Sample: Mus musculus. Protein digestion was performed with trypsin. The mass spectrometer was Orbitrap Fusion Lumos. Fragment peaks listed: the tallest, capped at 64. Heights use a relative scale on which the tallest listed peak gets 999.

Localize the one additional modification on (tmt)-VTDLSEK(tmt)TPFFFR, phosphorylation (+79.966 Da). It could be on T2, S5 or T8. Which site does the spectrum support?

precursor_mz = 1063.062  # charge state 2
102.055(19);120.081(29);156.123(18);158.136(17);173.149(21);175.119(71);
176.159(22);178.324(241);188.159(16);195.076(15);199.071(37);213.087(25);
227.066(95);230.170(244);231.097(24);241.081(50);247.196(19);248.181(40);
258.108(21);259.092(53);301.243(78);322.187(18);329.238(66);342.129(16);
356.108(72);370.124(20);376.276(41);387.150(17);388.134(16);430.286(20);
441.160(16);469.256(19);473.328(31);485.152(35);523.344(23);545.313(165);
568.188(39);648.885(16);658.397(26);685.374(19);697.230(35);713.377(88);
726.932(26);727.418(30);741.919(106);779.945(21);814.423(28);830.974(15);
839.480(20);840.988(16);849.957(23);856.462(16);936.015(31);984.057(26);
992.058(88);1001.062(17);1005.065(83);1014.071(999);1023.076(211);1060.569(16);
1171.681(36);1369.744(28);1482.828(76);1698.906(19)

Placement on S5 fits b2 at 430.286, b3 at 545.313 and b4 at 658.397; placement on T2 does not. y6 at 814.423 and y7 at 1171.681: consistent with S5, not with T8. The modification is assigned to S5: (tmt)-VTDLS(ph)EK(tmt)TPFFFR.

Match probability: 99%
Peak identities: 102.06 imm. E, 120.08 imm. F, 175.12 y1, 230.17 tag ion, 301.24 a1, 322.19 y2, 329.24 b1, 430.29 b2, 469.26 y3, 545.31 b3, 658.40 b4, 685.37 y9-H3PO4²⁺, 713.38 y5, 727.42 b5-H3PO4, 741.92 y10-H3PO4²⁺, 779.95 b10-H3PO4²⁺, 814.42 y6, 849.96 y12-H3PO4²⁺, 856.46 b6-H3PO4, 1014.07 parent-H3PO4²⁺, 1171.68 y7, 1369.74 y9-H3PO4, 1482.83 y10-H3PO4, 1698.91 y12-H3PO4